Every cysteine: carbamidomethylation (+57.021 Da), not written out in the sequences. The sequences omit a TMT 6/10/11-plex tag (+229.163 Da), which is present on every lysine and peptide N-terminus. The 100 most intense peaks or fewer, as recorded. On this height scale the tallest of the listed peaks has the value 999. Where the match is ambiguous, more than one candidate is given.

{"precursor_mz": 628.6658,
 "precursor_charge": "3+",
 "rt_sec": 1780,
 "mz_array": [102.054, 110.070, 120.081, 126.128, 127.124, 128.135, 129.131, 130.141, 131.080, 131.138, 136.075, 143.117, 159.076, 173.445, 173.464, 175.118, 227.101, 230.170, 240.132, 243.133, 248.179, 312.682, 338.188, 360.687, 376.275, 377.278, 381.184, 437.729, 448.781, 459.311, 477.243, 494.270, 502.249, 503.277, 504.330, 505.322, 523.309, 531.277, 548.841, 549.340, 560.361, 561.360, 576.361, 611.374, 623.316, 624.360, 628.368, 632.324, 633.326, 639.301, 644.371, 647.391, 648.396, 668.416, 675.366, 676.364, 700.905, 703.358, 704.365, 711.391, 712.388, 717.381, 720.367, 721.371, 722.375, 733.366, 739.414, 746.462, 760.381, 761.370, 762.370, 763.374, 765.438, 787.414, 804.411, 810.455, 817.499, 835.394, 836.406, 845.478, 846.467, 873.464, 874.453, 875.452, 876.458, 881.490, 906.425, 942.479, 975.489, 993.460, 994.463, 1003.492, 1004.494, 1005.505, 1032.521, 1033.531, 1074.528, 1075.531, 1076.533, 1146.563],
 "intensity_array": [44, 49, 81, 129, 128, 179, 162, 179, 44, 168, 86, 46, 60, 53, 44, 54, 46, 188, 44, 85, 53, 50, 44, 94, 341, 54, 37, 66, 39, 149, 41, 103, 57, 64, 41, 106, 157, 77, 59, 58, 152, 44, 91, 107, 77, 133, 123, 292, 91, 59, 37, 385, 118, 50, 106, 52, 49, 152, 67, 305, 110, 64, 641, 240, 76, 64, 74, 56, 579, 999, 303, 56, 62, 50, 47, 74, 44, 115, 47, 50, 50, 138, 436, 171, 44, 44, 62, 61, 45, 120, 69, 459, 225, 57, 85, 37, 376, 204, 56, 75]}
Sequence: SWEELEAVSTM(+15.99)K
Estimated confidence: 99%
Molecular formula: C77[13C]8H136N16[15N]2O27S
Theoretical neutral mass: 1882.9752 Da
Error: +0.2 ppm
Share of listed intensity explained: 58%
Observed mass: 1882.976 Da
Order not fixed by the main ion series: S1-W2
Assignments:
102.054 Imm-E
126.128 tag reporter
127.124 tag reporter
128.135 tag reporter
129.131 tag reporter
130.141 tag reporter
131.138 tag reporter
230.170 whole tag
312.682 y3²⁺
376.275 y1
377.278 y1 isotope
459.311 y2-CH4SO
503.277 b2
523.309 y2
560.361 y3-CH4SO
561.360 y3-CH4SO isotope
624.360 y3
632.324 b3
633.326 b3 isotope
647.391 y4-CH4SO
648.396 y4-CH4SO isotope
711.391 y4
712.388 y4 isotope
733.366 a4
746.462 y5-CH4SO
761.370 b4
762.370 b4 isotope
763.374 b4 2nd isotope
810.455 y5
817.499 y6-CH4SO
874.453 b5
875.452 b5 isotope
876.458 b5 2nd isotope
881.490 y6
1003.492 b6
1004.494 b6 isotope
1005.505 b6 2nd isotope
1074.528 b7
1075.531 b7 isotope
1076.533 b7 2nd isotope
Probable second peptide in the scan: FPQDSVELYAEK, charge 3, m/z 628.68; its peaks: b4 717.381, y4 739.414, b5 804.411, b7 1032.521

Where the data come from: Species of origin: Arabidopsis thaliana. Sample conditions: material: seedling. Proteolytic enzyme: trypsin. The fragmentation method was HCD, and the measurements were made on Q Exactive.